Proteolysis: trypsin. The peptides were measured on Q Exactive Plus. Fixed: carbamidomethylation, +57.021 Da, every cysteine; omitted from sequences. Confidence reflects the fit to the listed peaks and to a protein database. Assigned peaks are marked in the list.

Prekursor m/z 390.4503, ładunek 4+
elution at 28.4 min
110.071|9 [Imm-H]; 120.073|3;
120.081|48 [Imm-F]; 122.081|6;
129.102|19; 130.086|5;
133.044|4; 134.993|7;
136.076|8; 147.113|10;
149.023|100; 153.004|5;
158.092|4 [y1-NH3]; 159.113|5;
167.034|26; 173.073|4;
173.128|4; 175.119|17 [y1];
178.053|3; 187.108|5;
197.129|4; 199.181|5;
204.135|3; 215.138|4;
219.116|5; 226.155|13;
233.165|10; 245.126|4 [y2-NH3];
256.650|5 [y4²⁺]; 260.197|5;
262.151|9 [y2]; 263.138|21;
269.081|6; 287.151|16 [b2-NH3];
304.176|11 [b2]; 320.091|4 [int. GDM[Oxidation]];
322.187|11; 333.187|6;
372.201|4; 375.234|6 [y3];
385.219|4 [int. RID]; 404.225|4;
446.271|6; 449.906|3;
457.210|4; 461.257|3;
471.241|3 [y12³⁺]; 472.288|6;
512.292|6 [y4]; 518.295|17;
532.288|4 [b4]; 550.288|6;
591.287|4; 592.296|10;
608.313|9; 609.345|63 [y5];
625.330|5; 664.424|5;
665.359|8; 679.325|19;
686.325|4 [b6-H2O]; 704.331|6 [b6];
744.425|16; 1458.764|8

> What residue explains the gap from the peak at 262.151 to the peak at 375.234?
Taking the difference yields 113.083, in agreement with leucine or isoleucine (L/I), residue mass 113.084.

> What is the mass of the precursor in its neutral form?
Mass (neutral) 1557.772 Da, computed as (m/z − 1.00728) × 4.

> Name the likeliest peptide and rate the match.
FRIDGDM[Oxidation]VPHISR (confidence 99%)

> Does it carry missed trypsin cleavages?
1 missed: after R2.

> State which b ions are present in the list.
b2, b4 and b6.